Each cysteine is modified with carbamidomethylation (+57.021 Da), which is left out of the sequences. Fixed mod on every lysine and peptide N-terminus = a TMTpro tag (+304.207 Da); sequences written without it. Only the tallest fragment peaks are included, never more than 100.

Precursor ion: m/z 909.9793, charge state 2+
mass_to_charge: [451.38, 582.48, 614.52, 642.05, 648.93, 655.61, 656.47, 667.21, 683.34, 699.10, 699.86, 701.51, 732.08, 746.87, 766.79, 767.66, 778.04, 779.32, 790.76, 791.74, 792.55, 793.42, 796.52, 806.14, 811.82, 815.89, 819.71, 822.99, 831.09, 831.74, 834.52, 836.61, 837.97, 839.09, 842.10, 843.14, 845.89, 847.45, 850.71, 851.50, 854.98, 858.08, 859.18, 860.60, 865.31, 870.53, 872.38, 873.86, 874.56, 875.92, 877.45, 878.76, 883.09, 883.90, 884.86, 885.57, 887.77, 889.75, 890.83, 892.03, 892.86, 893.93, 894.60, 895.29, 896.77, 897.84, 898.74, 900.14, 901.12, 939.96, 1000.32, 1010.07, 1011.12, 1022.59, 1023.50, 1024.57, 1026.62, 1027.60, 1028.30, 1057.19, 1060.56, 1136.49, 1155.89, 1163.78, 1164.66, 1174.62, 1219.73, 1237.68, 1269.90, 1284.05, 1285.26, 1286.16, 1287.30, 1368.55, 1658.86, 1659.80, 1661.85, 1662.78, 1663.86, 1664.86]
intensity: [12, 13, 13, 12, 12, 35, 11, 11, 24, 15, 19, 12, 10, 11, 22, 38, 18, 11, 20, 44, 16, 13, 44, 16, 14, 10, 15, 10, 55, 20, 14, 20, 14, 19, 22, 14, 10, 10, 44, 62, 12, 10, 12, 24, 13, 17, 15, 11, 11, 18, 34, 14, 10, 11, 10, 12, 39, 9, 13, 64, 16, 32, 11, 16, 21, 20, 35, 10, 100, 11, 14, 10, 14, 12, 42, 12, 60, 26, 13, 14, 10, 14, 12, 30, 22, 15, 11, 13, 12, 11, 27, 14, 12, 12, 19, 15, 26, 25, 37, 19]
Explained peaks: {"451.38": "y_1 +K", "582.48": "y_2 +M", "683.34": "y_3 +T", "796.52": "y_4 +L", "1026.62": "y_6 +DD", "1023.50": "b_7", "1136.49": "b_8 +L", "1237.68": "b_9 +T", "1368.55": "b_10 +M", "901.12": "precursor-H2O(2+)", "1024.57": "b_7 isotope", "1027.60": "y_6 isotope"}
Likeliest peptide: SGTNEDDLTMK
Confidence: almost certain, 99%
Modifications: only the fixed ones
Precursor mass error: +6.3 ppm
Intensity explained: 19%
Backbone bonds with an ion: 5 of 10
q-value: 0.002
Protein match: DNA-directed RNA polymerase III subunit RPC1 (POLR3A, O14802)
Protein positions: 272-282
Species: Homo sapiens
Measured neutral mass: 1817.944 Da

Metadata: Biological source: Homo sapiens. The sample: strain: HEK293A; material: cells; extract: streptavidin pulldown of biotinylated proteins; multiplexed conditions: Galphaq(Q209L)-TurboID, Galphaq(wild type)-TurboID, TurboID-CaaX control. The proteins had been digested by trypsin. Spectra were acquired by CID fragmentation; the instrument was Orbitrap Fusion. MS2 resolution: low (0.5 m/z tolerance).